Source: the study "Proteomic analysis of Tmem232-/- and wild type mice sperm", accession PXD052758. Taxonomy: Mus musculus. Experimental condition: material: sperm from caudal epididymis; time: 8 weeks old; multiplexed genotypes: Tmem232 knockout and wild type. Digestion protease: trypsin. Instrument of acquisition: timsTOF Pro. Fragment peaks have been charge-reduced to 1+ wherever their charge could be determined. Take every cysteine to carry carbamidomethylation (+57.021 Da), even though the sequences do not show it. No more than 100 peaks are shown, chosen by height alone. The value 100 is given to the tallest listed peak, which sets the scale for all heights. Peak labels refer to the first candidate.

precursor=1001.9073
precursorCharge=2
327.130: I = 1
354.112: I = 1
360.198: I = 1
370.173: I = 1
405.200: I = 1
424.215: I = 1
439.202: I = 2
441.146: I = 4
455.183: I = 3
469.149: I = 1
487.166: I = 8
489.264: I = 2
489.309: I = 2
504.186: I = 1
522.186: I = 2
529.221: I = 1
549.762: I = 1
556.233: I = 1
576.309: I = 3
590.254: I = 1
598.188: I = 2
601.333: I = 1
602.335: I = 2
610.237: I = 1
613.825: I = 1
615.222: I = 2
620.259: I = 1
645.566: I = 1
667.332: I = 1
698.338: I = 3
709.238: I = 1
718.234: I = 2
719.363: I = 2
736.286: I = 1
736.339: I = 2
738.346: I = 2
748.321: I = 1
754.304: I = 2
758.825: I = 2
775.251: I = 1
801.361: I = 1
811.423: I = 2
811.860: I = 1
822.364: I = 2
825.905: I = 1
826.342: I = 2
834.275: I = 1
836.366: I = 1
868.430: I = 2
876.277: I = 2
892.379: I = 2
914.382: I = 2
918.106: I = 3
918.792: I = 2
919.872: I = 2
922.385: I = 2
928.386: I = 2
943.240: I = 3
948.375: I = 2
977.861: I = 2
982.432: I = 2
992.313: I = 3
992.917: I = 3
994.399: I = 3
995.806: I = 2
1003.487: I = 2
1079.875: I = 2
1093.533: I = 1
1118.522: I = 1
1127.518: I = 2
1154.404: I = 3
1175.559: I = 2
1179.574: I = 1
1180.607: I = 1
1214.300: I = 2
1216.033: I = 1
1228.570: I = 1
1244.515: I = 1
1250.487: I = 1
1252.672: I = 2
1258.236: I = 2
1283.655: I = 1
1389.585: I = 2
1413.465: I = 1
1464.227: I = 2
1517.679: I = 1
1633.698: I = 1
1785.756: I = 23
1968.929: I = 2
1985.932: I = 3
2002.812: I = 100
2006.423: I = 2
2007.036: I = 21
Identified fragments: 469.149 -> b5-18 | 487.166 -> b5 | 576.309 -> y5 | 598.188 -> b6-17 | 615.222 -> b6 | 736.339 -> y6 | 758.825 -> y12(2+) | 775.251 -> b7 | 992.917 -> precursor-18(2+) | 1127.518 -> y9 | 1154.404 -> b10 | 1228.570 -> y10 | 1785.756 -> y15 | 2002.812 -> precursor
Proposed peptide: CGPGDQCTDYLCSNTVR, confident
PTMs: only the fixed ones | Calculated monoisotopic mass: 2001.7979 Da | Intensity explained: 51% | Bonds covered: 8 of 16 | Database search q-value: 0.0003 | Source protein: GLIPR1-like protein 2 (Glipr1l2, Q9CQ35) | Position in protein: 211-227 | Taxon: Mus musculus | Neutral mass: 2001.800 Da | Residues whose order the peaks leave open: C1-G2, P3-D5, D9-Y10, S13-R17